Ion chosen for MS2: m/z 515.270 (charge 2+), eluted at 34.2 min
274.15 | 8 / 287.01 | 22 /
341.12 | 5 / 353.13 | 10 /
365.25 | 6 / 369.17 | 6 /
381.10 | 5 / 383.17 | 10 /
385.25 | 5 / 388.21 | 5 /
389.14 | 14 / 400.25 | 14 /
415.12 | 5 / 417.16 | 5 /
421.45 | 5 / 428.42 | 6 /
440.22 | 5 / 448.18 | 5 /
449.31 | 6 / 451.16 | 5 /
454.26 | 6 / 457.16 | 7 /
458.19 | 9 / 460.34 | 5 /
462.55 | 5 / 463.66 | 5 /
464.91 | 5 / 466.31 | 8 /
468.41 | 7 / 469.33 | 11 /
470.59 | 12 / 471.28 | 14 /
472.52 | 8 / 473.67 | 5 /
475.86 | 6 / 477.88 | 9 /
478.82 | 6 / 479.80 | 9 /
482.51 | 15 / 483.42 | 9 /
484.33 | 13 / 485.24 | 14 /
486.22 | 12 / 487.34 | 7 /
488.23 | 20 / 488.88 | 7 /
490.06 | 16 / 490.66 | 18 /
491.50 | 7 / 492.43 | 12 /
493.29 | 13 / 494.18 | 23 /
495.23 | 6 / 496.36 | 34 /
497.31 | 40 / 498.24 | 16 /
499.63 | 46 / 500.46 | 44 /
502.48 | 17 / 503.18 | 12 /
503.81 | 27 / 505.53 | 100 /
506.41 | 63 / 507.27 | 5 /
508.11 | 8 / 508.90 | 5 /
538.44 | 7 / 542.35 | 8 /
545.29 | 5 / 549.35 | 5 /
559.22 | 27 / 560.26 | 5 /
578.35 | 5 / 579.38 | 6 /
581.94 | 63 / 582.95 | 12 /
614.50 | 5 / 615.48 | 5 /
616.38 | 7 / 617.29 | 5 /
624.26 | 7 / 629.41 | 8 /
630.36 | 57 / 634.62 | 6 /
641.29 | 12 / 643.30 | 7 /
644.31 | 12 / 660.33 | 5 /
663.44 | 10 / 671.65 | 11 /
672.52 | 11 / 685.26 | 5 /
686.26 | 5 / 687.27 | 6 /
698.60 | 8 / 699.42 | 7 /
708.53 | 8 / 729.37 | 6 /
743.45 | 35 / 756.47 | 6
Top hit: (+57.02)-NDLAAVDVR (uncertain, 50%); else ND(+57.02)LAAVDVR (outside chance, 35%)
Too few site-determining ions to place the modification firmly.
Observed mass: 1028.525 Da
Annotated peaks, taking the likeliest candidate:
| m/z | ion |
|---|---|
| 274.15 | y2+ |
| 389.14 | y3+ |
| 488.23 | y4+ |
| 559.22 | y5+ |
| 630.36 | y6+ |
| 743.45 | y7+ |
| 287.01 | b2+ |
| 400.25 | b3+ |
| 641.29 | b6+ |
| 756.47 | b7+ |
| 383.17 | b3-NH3+ |
| 624.26 | b6-NH3+ |
| 471.28 | b4+ or y4-NH3+ |
| 542.35 | b5+ or y5-NH3+ |
| 560.26 | y5+ 13C |

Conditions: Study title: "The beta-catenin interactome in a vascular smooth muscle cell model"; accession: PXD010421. The sample under study is from Rattus norvegicus. Sample conditions: strain: A10 (ATCC CRL-1476); material: aortic vascular smooth muscle cells; medium: high glucose DMEM with 10% fetal bovine serum; treatment: rabbit serum control pull-down; extract: immunoprecipitate eluate. Protein digestion was performed with trypsin. For these measurements the instrument was LTQ Orbitrap Elite and fragmentation was done by CID. The fragment scans are low resolution (about ±0.5 m/z).